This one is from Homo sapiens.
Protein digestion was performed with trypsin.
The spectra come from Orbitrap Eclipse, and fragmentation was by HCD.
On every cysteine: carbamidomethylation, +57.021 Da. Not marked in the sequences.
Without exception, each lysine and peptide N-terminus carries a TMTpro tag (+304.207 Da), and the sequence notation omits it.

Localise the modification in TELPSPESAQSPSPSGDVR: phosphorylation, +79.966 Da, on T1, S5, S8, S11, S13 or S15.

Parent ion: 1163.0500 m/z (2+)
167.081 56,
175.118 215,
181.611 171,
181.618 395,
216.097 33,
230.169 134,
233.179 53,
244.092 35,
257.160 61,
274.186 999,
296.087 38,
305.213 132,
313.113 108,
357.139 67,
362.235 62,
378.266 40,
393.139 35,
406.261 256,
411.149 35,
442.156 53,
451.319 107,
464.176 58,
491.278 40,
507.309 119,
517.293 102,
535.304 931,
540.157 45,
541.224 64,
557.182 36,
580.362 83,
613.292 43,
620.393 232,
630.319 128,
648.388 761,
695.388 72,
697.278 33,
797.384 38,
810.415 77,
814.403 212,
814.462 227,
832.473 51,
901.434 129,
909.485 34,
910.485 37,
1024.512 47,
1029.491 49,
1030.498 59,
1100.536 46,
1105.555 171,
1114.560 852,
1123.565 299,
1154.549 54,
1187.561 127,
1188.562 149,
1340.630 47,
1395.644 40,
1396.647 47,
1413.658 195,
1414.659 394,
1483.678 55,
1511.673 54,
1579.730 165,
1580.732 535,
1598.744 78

Modification site S5, peptide TELPS[+79.9663]PESAQSPSPSGDVR. Supporting ion data: y12 at 1187.561 and y14 at 1413.658. Fit: S5, not S8. The assignment to S5 agrees with b1 at 406.261, b2 at 535.304 and b3 at 648.388, while the assignment to T1 does not. Modification at S5 explains y9 at 901.434, y12 at 1187.561 and y14 at 1413.658; modification at S11 does not.

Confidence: 99%
Fragment ions: 274.186 y2 | 535.304 b2 | 648.388 b3 | 406.261 b1 | 620.393 a3 | 814.462 b5-H3PO4 | 175.118 y1 | 814.403 y8 | 1413.658 y14 | 1579.730 y16-H3PO4 | 1188.562 y12 isotope | 305.213 tag ion | 901.434 y9 | 630.319 y6 | 1187.561 y12 | 507.309 a2 | 517.293 b2-H2O | 357.139 int PSGD | 541.224 int PSPSGD | 257.160 y2-NH3 | 1030.498 y10 isotope | 1029.491 y10 | 1396.647 y14-H2O isotope | 1100.536 y11 | 613.292 y6-NH3 | 1395.644 y14-H2O | 378.266 a1 | 216.097 int QS